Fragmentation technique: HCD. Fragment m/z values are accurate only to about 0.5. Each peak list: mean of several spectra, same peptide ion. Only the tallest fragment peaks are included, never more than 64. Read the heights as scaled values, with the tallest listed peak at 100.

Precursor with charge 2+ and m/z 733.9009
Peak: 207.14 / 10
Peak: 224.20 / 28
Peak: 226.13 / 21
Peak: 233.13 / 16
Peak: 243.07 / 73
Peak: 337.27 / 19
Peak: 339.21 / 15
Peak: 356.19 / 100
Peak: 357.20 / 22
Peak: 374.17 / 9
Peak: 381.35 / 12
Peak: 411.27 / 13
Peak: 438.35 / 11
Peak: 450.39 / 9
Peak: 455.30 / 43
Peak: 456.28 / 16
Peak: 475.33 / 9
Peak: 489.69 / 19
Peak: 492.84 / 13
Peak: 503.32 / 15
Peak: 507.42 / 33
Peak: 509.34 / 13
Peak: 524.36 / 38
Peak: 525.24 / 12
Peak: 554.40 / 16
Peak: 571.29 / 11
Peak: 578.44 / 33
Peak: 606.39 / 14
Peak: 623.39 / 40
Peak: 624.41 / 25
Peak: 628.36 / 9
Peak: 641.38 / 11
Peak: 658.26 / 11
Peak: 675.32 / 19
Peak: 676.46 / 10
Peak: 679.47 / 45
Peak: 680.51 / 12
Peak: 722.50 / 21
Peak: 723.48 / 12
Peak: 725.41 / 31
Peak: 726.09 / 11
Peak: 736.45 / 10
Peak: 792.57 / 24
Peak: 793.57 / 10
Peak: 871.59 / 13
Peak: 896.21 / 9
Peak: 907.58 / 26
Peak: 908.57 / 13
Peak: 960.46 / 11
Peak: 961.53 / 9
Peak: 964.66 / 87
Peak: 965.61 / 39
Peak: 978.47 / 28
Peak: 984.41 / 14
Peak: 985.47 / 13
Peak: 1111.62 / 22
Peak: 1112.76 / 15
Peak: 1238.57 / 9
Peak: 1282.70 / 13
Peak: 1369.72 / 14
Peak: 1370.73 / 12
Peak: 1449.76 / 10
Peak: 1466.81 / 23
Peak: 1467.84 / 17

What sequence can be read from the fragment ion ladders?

The 2+ precursor ion, m/z 733.9009, has neutral mass 1465.787 Da.

The y series is read from the C-terminus and starts from water plus a proton (19.018):
y? 337.27: +318.25 = an unassigned stretch
y? 450.39: +113.12 = L/I
y? 507.42: +57.03 = G
y? 578.44: +71.02 = A
y? 679.47: +101.03 = T
y? 792.57: +113.10 = L/I
y? 907.58: +115.01 = D
y? 964.66: +57.08 = G
y? 1111.62: +146.96 = F
y? 1282.70: +171.08 = maybe G + N; order not shown
y? 1369.72: +87.02 = S
How far from the last y ion to MH+? 97.07 = P

b fragments, read from the N-terminus, starting with one proton (1.007):
b? 356.19: +355.18 = an unassigned stretch
b? 503.32: +147.13 = F
b? 675.32: +172.00 = maybe A + T, or D + G; order not shown
b? 960.46: +285.14 = maybe E + R, or V + W; order not shown

These singly charged ions give only part of the sequence: PS[171.08 Da]FGDLTAGL[318.25 Da]. Leu and Ile weigh the same, so both are written L.

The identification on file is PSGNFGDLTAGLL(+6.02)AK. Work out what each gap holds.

171.08: GN, 171.064 by calculation
318.25: L(+6.02)AK, 318.236 by calculation
Whole peptide: calculated 1465.787 Da, measured 1465.787.

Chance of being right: 99%
What each peak is:
| m/z | ion |
|---|---|
| 356.19 | b4 |
| 964.66 | y10 |
| 679.47 | y7 |
| 965.61 | y10 isotope |
| 578.44 | y6 |
| 507.42 | y5 |
| 224.20 | b3-18 |
| 907.58 | y9 |
| 792.57 | y8 |
| 357.20 | b4 isotope |
| 1111.62 | y11 |
| 337.27 | y3 |
| 675.32 | b7 |
| 1112.76 | y11 isotope |
| 503.32 | b5 |
| 339.21 | b4-17 |
| 1369.72 | y14 |
| 1282.70 | y13 |
| 908.57 | y9 isotope |
| 680.51 | y7 isotope |
| 1370.73 | y14 isotope |
| 960.46 | b10 |
| 658.26 | b7-17 |
| 676.46 | b7 isotope |
| 793.57 | y8 isotope |
| 475.33 | a5 |
| 450.39 | y4 |